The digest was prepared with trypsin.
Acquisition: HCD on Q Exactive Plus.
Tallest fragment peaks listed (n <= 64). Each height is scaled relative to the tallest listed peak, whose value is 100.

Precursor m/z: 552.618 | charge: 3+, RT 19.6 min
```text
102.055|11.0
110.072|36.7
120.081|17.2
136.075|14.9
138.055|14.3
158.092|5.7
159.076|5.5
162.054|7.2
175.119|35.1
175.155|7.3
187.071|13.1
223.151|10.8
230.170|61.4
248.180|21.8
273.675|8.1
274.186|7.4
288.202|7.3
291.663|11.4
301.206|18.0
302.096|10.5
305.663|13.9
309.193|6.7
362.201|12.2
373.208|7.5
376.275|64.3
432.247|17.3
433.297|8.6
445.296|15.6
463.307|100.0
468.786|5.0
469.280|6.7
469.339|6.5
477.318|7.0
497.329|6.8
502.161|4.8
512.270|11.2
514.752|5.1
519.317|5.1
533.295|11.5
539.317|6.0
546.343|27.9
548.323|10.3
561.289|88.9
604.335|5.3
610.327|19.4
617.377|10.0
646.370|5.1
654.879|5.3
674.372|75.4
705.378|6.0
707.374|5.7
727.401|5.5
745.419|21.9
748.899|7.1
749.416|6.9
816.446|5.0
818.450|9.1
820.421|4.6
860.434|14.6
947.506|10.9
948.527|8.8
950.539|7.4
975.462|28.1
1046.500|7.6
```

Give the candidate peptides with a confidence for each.
(+229.16)-AMELADDAM(+15.99)SK(+229.16) 0.99

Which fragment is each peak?
y_1 376.275 | y_2 463.307 | b_1 301.206 | b_2 432.247 | b_3 561.289 | b_4 674.372 | b_6 860.434 | b_7 975.462 | b_8 1046.500 | y_2-H2O 445.296 | y_2-H2O++ 223.151 | y_3-CH4SO 546.343 | y_4-CH4SO 617.377 | b_5-H2O 727.401 | a_3 533.295 | int(AD-CO) 159.076 | int(AD) 187.071 | int(ADD) 302.096 | E immonium 102.055 | whole tag 230.170